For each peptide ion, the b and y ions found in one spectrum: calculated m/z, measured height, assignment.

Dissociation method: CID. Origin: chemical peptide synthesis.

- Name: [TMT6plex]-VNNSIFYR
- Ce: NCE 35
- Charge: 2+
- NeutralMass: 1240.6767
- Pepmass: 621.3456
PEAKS
175.119 ... 40 (y(1))
329.239 ... 230 (b(1))
338.182 ... 70 (y(2))
443.282 ... 140 (b(2))
457.230 ... 10 (y(7)++)
485.251 ... 130 (y(3))
557.324 ... 160 (b(3))
598.335 ... 230 (y(4))
644.357 ... 430 (b(4))
685.367 ... 130 (y(5))
757.441 ... 989 (b(5))
799.410 ... 180 (y(6))
904.509 ... 999 (b(6))
913.453 ... 739 (y(7))
1067.572 ... 490 (b(7))

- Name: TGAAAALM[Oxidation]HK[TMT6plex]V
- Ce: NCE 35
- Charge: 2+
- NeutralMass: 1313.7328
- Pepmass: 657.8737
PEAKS
230.114 ... 176 (b(3))
301.151 ... 98 (b(4))
372.188 ... 98 (b(5))
436.765 ... 39 (y(5)++)
443.225 ... 137 (b(6))
472.283 ... 176 (y(6)++)
475.344 ... 215 (y(2))
507.802 ... 137 (y(7)++)
543.321 ... 431 (y(8)++)
556.309 ... 313 (b(7))
578.839 ... 137 (y(9)++)
599.334 ... 999 (b(10)++)
607.350 ... 274 (y(10)++)
612.403 ... 529 (y(3))
703.344 ... 39 (b(8))
759.438 ... 235 (y(4))
840.403 ... 59 (b(9))
872.523 ... 176 (y(5))
943.560 ... 118 (y(6))
1014.597 ... 59 (y(7))
1085.634 ... 20 (y(8))
1156.671 ... 98 (y(9))

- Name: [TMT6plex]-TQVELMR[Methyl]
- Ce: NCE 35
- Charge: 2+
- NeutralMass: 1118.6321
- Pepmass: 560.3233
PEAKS
189.135 ... 280 (y(1))
320.175 ... 40 (y(2))
331.218 ... 120 (b(1))
433.259 ... 569 (y(3))
459.276 ... 300 (b(2))
661.370 ... 140 (y(5))
687.387 ... 999 (b(4))
789.429 ... 240 (y(6))
800.472 ... 889 (b(5))
931.512 ... 719 (b(6))

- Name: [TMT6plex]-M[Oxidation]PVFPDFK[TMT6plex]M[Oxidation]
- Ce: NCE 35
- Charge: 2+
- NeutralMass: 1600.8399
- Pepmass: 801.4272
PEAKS
377.206 ... 460 (b(1))
393.207 ... 50 (y(4)++)
441.733 ... 30 (y(5)++)
515.267 ... 30 (y(6)++)
523.311 ... 40 (y(2))
564.802 ... 10 (y(7)++)
573.327 ... 160 (b(3))
613.328 ... 90 (y(8)++)
670.380 ... 729 (y(3))
718.904 ... 450 (b(8)++)
720.395 ... 360 (b(4))
785.406 ... 30 (y(4))
817.448 ... 10 (b(5))
882.459 ... 539 (y(5))
932.475 ... 689 (b(6))
1029.528 ... 220 (y(6))
1079.543 ... 50 (b(7))
1128.596 ... 10 (y(7))
1225.649 ... 999 (y(8))

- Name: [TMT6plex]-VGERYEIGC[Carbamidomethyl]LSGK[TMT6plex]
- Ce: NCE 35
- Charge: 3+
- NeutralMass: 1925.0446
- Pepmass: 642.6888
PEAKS
329.239 ... 97 (b(1))
336.206 ... 146 (b(4)++)
376.276 ... 171 (y(1))
386.260 ... 24 (b(2))
417.737 ... 73 (b(5)++)
433.297 ... 439 (y(2))
482.278 ... 634 (y(7)++)
515.303 ... 146 (b(3))
520.329 ... 999 (y(3))
538.801 ... 146 (b(7)++)
567.311 ... 171 (b(8)++)
628.331 ... 122 (y(9)++)
647.327 ... 244 (b(9)++)
703.869 ... 292 (b(10)++)
706.382 ... 390 (y(10)++)
747.385 ... 195 (b(11)++)
775.895 ... 195 (b(12)++)
793.444 ... 122 (y(5))
799.414 ... 439 (y(12)++)
850.465 ... 414 (y(6))
963.549 ... 244 (y(7))
1076.594 ... 49 (b(7))
1133.615 ... 49 (b(8))
1255.655 ... 73 (y(9))

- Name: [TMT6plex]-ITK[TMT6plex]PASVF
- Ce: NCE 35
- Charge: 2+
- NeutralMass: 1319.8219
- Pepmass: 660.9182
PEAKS
343.254 ... 140 (b(1))
444.302 ... 60 (b(2))
449.810 ... 20 (b(4)++)
485.328 ... 300 (b(5)++)
520.277 ... 220 (y(5))
528.845 ... 999 (b(6)++)
578.379 ... 809 (b(7)++)
801.560 ... 180 (b(3))
877.534 ... 100 (y(6))
898.613 ... 10 (b(4))
969.650 ... 20 (b(5))
978.582 ... 350 (y(7))
1056.682 ... 20 (b(6))